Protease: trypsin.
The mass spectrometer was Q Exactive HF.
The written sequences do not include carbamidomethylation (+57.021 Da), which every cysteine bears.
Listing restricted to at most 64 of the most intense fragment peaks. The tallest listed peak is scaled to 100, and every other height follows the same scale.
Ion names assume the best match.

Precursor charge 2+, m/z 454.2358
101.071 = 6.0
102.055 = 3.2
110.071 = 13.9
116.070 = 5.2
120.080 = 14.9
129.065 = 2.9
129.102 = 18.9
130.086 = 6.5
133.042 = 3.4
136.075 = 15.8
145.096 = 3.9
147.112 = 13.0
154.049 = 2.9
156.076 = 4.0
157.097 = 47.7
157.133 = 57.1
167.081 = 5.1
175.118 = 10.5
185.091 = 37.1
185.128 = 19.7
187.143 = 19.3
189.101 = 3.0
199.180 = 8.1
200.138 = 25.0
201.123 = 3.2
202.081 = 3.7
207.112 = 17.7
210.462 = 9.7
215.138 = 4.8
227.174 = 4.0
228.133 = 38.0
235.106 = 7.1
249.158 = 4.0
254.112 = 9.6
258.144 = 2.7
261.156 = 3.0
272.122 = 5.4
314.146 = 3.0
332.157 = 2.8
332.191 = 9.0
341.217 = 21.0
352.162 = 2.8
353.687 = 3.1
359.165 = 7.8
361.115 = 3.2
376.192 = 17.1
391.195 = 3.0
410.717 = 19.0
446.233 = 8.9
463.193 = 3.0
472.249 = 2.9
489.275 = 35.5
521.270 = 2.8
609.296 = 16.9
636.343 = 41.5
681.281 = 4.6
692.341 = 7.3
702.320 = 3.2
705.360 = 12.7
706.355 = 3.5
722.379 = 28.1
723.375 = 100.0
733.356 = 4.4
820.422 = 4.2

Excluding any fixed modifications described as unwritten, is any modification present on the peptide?
No, there is none to report.

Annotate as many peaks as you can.
y1: 175.118
y3: 376.192
y4: 489.275
y5: 636.343
y6: 723.375
y7: 820.422
y7^2: 410.717
b2: 185.091
b3: 272.122
y3-17: 359.165
y4-17: 472.249
y6-18: 705.360
y6-17: 706.355
b2-18: 167.081
b3-18: 254.112
a2: 157.097
int(IN-28): 200.138
int(NS): 202.081
int(SF-28): 207.112
int(IN): 228.133
int(SF): 235.106
int(FI): 261.156
int(PSF-18): 314.146
int(PSF): 332.157
immonium F: 120.080

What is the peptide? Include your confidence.
SPSFINSR
Match probability: 99%
Competing matches: none in contention
Probable second peptide in the scan: ALLYNGQK (2+), giving y1 147.112, b2 185.128, y3 332.191, y4 446.233, y5 609.296, y6 722.379